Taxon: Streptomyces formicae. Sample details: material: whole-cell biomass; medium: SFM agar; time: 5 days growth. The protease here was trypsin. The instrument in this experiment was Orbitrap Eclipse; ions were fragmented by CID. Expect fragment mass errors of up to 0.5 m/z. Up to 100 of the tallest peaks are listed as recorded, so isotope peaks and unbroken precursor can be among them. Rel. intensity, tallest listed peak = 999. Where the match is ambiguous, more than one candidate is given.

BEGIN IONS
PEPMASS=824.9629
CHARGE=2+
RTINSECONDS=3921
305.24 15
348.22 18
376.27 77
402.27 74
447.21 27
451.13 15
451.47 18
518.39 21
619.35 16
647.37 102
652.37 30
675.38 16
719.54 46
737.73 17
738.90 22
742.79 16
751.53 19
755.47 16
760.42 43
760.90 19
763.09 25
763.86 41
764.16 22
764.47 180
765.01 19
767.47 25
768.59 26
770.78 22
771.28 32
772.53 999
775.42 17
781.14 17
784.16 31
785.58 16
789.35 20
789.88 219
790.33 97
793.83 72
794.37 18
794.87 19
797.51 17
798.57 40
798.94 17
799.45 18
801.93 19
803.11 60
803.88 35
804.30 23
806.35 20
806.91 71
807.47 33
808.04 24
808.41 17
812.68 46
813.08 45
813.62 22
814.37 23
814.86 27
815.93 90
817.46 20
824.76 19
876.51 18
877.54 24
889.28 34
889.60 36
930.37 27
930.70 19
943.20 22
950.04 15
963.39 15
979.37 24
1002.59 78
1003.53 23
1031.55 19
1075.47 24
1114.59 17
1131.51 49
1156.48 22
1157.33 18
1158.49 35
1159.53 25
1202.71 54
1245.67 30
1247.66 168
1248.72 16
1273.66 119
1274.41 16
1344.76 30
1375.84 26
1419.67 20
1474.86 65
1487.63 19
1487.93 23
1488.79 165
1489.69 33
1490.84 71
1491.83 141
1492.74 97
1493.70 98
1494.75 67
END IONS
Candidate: [+304.2071]-AAAELGLTTDQVR
Probability correct: 0.99
Other contenders: none in contention
PTMs: a TMTpro tag on the N-terminus
Precursor mass error: -0.2 ppm
Matched intensity: 21%
Cleavages seen: 8 of 12
Protein match: Uncharacterized protein (KY5_1761c, A0A291Q4Z7)
Residues: 111-123
Species: Streptomyces formicae
Order taken from the database: G6-D10
What each peak is:
- 1247.66: b10
- 1273.66: y12
- 647.37: b4
- 815.93: p-H2O^2+
- 1002.59: y9
- 376.27: b1
- 402.27: y3
- 1474.86: b12
- 1202.71: y11
- 760.42: b5
- 889.60: y8
- 447.21: b2
- 1375.84: b11
- 814.37: y7-H2O
- 1003.53: y9 isotope
- 518.39: b3
- 1248.72: b10 isotope